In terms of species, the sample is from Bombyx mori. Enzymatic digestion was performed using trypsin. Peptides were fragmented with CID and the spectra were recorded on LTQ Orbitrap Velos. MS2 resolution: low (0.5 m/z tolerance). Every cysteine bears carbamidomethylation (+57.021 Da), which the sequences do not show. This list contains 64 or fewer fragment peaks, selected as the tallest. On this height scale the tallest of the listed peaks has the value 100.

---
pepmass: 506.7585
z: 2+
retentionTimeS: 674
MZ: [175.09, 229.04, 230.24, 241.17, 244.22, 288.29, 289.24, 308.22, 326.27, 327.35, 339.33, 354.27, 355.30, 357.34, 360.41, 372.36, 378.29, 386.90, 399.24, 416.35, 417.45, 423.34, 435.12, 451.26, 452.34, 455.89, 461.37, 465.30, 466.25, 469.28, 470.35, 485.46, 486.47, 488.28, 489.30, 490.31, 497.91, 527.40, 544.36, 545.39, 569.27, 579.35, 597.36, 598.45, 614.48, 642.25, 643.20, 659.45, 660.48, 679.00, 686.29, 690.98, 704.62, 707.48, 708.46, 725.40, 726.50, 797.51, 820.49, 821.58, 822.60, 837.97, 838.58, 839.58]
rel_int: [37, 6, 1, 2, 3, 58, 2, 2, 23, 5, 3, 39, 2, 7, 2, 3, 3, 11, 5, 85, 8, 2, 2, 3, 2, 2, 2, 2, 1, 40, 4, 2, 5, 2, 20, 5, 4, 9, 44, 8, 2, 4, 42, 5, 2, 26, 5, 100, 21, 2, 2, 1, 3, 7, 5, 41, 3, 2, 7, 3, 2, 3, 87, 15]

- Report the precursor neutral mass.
  1011.502 Da [(m/z − 1.00728) × 2].

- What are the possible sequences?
  (pyro)-QEIDQQLR
Probability: 99%

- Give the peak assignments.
  y1 at 175.09 | b2 at 241.17 | y2 at 288.29 | a3 at 326.27 | b3 at 354.27 | b3 13C at 355.30 | y6^2+ at 386.90 | y3-NH3 at 399.24 | y3 at 416.35 | y3 13C at 417.45 | b4-H2O at 451.26 | b4 at 469.28 | b4 13C at 470.35 | p-H2O^2+ at 497.91 | y4-NH3 at 527.40 | y4 at 544.36 | y4 13C at 545.39 | b5-H2O at 579.35 | b5 at 597.36 | b5 13C at 598.45 | y5 at 659.45 | y5 13C at 660.48 | b6-H2O at 707.48 | b6 at 725.40 | b6 13C at 726.50 | b7-H2O at 820.49 | b7 at 838.58 | b7 13C at 839.58

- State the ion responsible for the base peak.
  m/z 659.45 is identified as y5, representing the last 5 residues (DQQLR), charge 1+.

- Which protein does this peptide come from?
  Agenet-like domain-containing protein (A0A8R2LVM1), residues 379 to 386 (other genes whose proteins hold it: 5).

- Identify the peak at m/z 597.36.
  m/z 597.36, ion b5, the first 5 residues (QEIDQ), charge 1+.

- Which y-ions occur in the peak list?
  y1, y2, y3, y4, y5 and y6.